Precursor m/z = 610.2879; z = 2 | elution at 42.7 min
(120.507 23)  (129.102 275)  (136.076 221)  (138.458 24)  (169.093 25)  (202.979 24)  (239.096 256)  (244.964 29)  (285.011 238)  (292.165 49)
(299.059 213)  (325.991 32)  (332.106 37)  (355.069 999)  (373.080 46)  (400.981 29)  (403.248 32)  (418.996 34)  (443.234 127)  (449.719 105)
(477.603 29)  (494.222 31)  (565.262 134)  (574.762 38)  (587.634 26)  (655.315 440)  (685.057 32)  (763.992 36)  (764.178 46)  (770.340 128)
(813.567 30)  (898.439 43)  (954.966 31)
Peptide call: ASYKDPDNPGR
Probability correct: 99%
Lower-ranked matches: nothing close
Mods: none; Chemical formula: C51H78N16O19; Monoisotopic mass: 1218.5629 Da; Precursor error: -1.4 ppm; From protein: Histone acetyltransferase KAT6B (Kat6b, Q8BRB7); Organism: Mus musculus; Neutral mass: 1218.561 Da; Order taken from the database: S2-Y3, P6-D7, N8-R11
Fragment ions: {"136.08": "imm. Y", "443.23": "y4", "449.72": "y8^2+", "494.22": "internal SYKD", "565.26": "b5", "574.76": "y10^2+", "655.32": "y6", "770.34": "y7", "898.44": "y8"}

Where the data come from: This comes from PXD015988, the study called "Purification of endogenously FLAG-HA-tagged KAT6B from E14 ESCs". The sample analysed here came from Mus musculus. Recorded for this sample: strain: E14 embryonic stem cells; material: nuclear extract; genotype: endogenous N-terminal FLAG-HA-tagged Kat6b; treatment: FLAG affinity purification, bait KAT6B; extract: anti-FLAG pull-down eluate, in-gel trypsin digest. Peptides were produced with trypsin as the protease. How were the spectra acquired? On Orbitrap Fusion Lumos, using HCD.